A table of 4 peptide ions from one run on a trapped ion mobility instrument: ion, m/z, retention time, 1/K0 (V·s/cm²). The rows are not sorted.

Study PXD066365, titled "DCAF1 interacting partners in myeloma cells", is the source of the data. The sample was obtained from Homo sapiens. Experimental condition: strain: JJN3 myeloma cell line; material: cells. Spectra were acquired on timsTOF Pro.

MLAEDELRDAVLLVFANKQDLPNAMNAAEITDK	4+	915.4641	112.3	1.086
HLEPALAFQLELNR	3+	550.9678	88.4	0.852
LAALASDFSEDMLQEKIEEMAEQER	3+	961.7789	104.8	1.011
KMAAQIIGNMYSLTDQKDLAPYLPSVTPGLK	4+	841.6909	102.3	1.043